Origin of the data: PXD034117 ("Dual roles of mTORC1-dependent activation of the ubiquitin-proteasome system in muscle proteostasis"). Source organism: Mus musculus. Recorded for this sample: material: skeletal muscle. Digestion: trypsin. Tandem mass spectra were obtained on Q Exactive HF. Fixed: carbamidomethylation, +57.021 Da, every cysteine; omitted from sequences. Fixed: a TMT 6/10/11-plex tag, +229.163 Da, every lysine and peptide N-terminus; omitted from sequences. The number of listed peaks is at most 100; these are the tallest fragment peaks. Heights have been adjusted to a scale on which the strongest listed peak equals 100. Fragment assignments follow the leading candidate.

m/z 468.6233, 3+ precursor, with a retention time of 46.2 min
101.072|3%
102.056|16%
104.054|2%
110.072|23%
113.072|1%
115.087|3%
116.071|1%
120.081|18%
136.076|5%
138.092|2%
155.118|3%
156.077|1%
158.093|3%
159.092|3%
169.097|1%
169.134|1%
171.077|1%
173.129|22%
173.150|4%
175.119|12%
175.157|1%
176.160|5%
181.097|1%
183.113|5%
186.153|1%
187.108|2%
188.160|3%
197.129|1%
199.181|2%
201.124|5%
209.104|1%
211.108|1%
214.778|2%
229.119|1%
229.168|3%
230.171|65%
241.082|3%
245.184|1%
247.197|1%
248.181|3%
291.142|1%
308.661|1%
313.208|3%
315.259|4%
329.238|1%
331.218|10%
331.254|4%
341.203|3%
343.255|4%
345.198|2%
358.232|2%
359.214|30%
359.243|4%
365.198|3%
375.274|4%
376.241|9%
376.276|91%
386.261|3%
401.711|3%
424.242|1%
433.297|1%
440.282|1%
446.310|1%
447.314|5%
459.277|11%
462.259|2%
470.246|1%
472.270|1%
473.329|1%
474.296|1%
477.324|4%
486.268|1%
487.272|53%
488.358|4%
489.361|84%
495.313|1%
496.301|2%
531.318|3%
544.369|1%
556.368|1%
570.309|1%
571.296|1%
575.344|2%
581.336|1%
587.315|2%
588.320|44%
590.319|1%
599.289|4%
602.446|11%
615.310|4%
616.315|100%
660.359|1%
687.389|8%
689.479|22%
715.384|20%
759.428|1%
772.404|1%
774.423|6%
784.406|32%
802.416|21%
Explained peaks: 376.276 = y1 +K, 489.361 = y2 +L, 245.184 = y2^2+, 602.446 = y3 +I, 689.479 = y4 +S, 359.214 = b1 +E, 487.272 = b2 +Q, 616.315 = b3 +E, 715.384 = b4 +V, 802.416 = b5 +S, 386.261 = y5-NH3^2+, 470.246 = b2-NH3, 599.289 = b3-NH3, 784.406 = b5-H2O, 331.218 = a1, 459.277 = a2, 588.320 = a3, 687.389 = a4, 774.423 = a5, 169.097 = int. VS-H2O, 173.129 = int. SI-CO, 183.113 = int. SI-H2O, 187.108 = int. VS, 201.124 = int. SI, 211.108 = int. EV-H2O, 229.119 = int. EV, 101.072 = immonium Q, 102.056 = immonium E, 230.171 = tag ion
Best candidate: EQEVSILK (prob. 0.99)
PTMs: only the fixed ones
Molecular formula: C57[13C]8H112N12[15N]2O19
Mass error: +3.1 ppm
Share of listed intensity explained: 76%
Backbone bonds with an ion: 7 of 7
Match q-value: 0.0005
Protein match: Myosin-9 (Myh9, Q8VDD5)
Location: 1166-1173
Precursor neutral mass: 1402.848 Da